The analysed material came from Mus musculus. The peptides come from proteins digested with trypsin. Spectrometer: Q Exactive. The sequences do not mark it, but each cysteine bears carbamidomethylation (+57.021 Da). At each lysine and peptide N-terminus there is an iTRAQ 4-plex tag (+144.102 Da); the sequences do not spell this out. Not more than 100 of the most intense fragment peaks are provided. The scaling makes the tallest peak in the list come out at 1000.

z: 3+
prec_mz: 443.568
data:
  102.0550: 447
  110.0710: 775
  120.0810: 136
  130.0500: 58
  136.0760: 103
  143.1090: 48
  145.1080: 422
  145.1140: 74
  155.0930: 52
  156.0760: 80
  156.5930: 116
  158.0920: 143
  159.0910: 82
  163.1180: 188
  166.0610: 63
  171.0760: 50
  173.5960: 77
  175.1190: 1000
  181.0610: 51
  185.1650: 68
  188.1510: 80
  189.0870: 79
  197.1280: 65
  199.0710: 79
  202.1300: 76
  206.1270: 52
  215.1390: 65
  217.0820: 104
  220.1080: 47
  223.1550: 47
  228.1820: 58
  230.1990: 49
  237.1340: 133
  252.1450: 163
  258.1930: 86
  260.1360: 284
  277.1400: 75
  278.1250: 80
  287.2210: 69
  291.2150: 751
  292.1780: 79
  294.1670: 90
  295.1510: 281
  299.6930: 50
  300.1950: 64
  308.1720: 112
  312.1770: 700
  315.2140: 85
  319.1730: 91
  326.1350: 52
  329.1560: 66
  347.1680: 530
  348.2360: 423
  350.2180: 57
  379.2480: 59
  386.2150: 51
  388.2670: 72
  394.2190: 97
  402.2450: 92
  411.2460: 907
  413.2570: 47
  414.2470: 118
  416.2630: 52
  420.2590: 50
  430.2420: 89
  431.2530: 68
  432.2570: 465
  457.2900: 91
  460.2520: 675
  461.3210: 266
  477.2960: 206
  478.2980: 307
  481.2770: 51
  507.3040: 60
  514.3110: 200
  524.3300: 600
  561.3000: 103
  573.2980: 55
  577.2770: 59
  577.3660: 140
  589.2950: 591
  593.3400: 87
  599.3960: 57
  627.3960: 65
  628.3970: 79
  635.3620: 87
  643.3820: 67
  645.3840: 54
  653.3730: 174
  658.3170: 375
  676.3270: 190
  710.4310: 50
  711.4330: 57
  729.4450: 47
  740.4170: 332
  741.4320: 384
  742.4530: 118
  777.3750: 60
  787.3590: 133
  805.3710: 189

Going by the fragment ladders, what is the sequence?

The precursor is at m/z 443.568, its charge is 3+, and its neutral mass is 1327.682 Da.

Starting from water plus a proton (19.018), the y series reads from the C-terminus:
y1 175.1190: +156.1012 = R
y2 312.1770: +137.0580 = H
y3 411.2460: +99.0690 = V
y4 524.3300: +113.0840 = L/I
y5 653.3730: +129.0430 = E
MH+ - last y ion: 675.32 = an unread stretch

b ladder, read from the N-terminal end, beginning with a proton (1.007):
b1 260.1360: +259.1287 = D with the terminal +144.10
b2 347.1680: +87.0320 = S
b3 460.2520: +113.0840 = L/I
b4 589.2950: +129.0430 = E
b5 676.3270: +87.0320 = S
b6 805.3710: +129.0440 = E

The peptide comes out as DSLESELVHR, calculated mass 1327.685 Da. The ladders do not distinguish L from I.

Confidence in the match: 0.99
Assignments: {"imm. E": 102.0550, "imm. H": 110.0710, "intact tag": 145.1080, "y2++": 156.5930, "y1-NH3": 158.0920, "y1": 175.1190, "internal-ES-CO": 189.0870, "internal-ES-H2O": 199.0710, "y3++": 206.1270, "internal-ES": 217.0820, "internal-VH": 237.1340, "b1": 260.1360, "y2-H2O": 294.1670, "y2-NH3": 295.1510, "y2": 312.1770, "a2": 319.1730, "b2-H2O": 329.1560, "b2": 347.1680, "internal-LVH": 350.2180, "y3-NH3": 394.2190, "y3": 411.2460, "a3": 432.2570, "b3": 460.2520, "y4-NH3": 507.3040, "y4": 524.3300, "a4": 561.3000, "b4": 589.2950, "y5-H2O": 635.3620, "y5": 653.3730, "b5-H2O": 658.3170, "b5": 676.3270, "a6": 777.3750, "b6-H2O": 787.3590, "b6": 805.3710}